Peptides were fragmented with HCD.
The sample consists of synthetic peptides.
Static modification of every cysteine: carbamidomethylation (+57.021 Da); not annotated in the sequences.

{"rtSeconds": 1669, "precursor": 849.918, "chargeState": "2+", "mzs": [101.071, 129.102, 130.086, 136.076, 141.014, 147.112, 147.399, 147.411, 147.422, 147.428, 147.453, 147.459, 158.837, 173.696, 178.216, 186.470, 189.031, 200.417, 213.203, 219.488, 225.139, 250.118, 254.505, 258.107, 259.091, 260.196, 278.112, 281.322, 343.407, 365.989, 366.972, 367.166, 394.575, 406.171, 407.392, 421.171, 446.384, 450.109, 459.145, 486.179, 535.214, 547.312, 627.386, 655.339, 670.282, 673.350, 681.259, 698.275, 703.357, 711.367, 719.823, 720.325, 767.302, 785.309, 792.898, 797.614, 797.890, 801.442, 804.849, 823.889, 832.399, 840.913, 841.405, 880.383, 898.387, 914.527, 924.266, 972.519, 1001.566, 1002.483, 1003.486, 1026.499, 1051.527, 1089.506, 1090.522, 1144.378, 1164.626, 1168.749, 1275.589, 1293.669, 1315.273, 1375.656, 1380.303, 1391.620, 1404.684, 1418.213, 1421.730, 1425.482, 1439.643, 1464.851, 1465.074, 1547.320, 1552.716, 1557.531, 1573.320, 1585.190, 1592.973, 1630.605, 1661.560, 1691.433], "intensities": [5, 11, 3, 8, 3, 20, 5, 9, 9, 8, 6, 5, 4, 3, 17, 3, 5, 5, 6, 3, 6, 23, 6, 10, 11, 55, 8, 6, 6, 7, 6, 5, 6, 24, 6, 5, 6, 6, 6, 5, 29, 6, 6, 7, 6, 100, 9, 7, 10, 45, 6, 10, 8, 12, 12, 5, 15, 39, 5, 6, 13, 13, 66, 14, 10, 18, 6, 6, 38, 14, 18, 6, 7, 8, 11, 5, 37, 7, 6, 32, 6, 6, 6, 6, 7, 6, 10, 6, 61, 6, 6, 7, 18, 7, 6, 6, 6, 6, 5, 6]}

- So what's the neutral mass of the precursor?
  (m/z − 1.00728) × 2 = 1697.821 Da.

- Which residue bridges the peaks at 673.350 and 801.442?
  Between the peaks lies a gap of 128.092, matching lysine (K), for which the residue mass is 128.095.

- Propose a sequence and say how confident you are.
  1. NYQEYSIKPSNDIK [0.99]

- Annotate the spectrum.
  m/z 673.350: y6
m/z 841.405: parent-NH3 2+
m/z 1439.643: b12
m/z 260.196: y2
m/z 711.367: y12 2+
m/z 801.442: y7
m/z 1001.566: y9
m/z 1164.626: y10
m/z 1293.669: y11
m/z 535.214: b4
m/z 406.171: b3
m/z 250.118: a2
m/z 147.112: y1
m/z 914.527: y8
m/z 1552.716: b13
m/z 880.383: b7-H2O
m/z 840.913: parent-H2O 2+
m/z 785.309: b6
m/z 792.898: y13 2+
m/z 129.102: y1-H2O
m/z 258.107: int QE
m/z 720.325: b12 2+
m/z 1421.730: y12
m/z 898.387: b7
m/z 681.259: b5-NH3
m/z 767.302: b6-H2O
m/z 278.112: b2
m/z 136.076: immonium Y
m/z 655.339: y6-H2O
m/z 1404.684: y12-NH3
m/z 698.275: b5
m/z 670.282: a5
m/z 1026.499: b8
m/z 421.171: int YQE
m/z 101.071: immonium Q
m/z 130.086: y1-NH3